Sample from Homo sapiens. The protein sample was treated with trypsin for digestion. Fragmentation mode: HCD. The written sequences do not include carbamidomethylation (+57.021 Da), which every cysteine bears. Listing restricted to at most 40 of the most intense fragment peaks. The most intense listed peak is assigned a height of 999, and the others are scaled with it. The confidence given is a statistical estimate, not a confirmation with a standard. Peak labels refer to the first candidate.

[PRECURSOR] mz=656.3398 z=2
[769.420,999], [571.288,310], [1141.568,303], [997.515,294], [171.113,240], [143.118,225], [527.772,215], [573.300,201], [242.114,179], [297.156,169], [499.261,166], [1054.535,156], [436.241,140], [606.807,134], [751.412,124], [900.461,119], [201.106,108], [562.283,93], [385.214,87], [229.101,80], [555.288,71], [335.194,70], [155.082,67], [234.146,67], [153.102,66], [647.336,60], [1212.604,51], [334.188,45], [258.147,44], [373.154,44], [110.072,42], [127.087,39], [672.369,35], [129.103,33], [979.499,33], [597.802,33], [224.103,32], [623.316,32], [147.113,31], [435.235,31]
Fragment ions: 147.113 is y1, 234.146 is y2, 335.194 is y3, 436.241 is y4, 573.300 is y5, 672.369 is y6, 769.420 is y7, 385.214 is y7^2, 900.461 is y8, 997.515 is y9, 499.261 is y9^2, 1054.535 is y10, 527.772 is y10^2, 1141.568 is y11, 571.288 is y11^2, 1212.604 is y12, 606.807 is y12^2, 171.113 is b2, 258.147 is b3, 129.103 is y1-H2O, 555.288 is y5-H2O, 751.412 is y7-H2O, 979.499 is y9-H2O, 562.283 is y11-H2O^2, 597.802 is y12-H2O^2, 153.102 is b2-H2O, 297.156 is b4-H2O, 143.118 is a2, 647.336 is precursor-H2O^2, 127.087 is internal GP-CO, 155.082 is internal GP, 201.106 is internal PM-CO, 224.103 is internal SGP-H2O, 229.101 is internal PM, 242.114 is internal SGP, 334.188 is internal PVH, 373.154 is internal SGPM, 435.235 is internal PVHT, 623.316 is internal PVHTTS, 110.072 is immonium H
Proposed peptide: VASGPMPVHTTSK
Reliability: firm, 99%
Calculated monoisotopic mass: 1310.6653 Da; Intensity explained: 100%; Precursor neutral mass: 1310.665 Da; Stretches of unproven order: none